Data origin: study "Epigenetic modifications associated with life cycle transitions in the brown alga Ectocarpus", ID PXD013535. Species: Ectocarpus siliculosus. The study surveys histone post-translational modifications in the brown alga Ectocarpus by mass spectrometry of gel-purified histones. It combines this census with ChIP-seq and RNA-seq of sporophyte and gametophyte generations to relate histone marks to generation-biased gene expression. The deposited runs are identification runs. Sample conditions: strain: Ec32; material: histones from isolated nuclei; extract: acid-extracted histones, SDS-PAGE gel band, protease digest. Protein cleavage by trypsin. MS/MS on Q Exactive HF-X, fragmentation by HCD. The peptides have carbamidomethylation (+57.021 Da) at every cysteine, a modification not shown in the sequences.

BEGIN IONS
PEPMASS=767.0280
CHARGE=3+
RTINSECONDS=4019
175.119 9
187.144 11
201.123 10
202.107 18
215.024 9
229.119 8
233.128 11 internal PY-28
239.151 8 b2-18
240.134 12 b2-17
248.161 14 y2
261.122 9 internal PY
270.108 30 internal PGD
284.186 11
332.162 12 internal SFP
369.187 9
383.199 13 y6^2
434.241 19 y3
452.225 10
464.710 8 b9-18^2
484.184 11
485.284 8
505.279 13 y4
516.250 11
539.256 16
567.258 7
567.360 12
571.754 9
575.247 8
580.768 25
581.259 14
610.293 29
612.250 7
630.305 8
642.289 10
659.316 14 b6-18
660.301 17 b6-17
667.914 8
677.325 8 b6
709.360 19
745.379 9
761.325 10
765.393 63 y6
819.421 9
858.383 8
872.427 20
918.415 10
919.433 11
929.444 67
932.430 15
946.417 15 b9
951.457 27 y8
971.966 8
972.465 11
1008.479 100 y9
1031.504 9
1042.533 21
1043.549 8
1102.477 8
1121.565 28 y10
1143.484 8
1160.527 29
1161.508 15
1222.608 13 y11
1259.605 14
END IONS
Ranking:
* QKEGSFPGDMTLGGEPYAWTK (99%)
PTMs: none; Precursor mass error: -0.2 ppm; Bonds covered: 10 of 20; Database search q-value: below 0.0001; From protein: Light harvesting complex protein (LHCP27, D7FKU2)